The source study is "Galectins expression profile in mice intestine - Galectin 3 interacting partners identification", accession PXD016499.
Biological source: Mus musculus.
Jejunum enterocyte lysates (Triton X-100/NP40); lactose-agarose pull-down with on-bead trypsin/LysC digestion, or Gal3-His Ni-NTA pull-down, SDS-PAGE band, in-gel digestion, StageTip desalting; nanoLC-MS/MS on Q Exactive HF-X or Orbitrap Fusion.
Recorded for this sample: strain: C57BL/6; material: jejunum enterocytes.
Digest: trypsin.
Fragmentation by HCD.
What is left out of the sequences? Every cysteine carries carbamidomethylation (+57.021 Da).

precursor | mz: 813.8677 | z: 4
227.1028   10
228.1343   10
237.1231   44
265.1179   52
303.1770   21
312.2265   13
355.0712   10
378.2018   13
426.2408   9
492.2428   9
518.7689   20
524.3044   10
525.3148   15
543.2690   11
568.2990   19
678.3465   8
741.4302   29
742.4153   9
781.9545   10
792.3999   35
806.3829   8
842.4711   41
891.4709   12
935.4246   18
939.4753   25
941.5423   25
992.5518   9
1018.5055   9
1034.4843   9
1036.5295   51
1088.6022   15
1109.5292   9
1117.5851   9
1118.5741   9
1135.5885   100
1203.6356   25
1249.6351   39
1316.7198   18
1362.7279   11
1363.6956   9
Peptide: NPVNYFAEVEQM(ox)AFDPSNM(ox)PPGIEPSPDK, low
Measured neutral mass: 3251.442 Da
Fragment annotation:
- 1036.53: y10+
- 939.48: y9+
- 518.77: y10++
- 935.42: b8+
- 1034.48: b9+
- 806.38: b7+
Looks chimeric with: TYINPFVNFLDQR (2+), giving b2+ 265.12, y2+ 303.18, b3+ 378.20, b4+ 492.24, y6+ 792.40, y7+ 891.47, y9+ 1135.59, y10+ 1249.64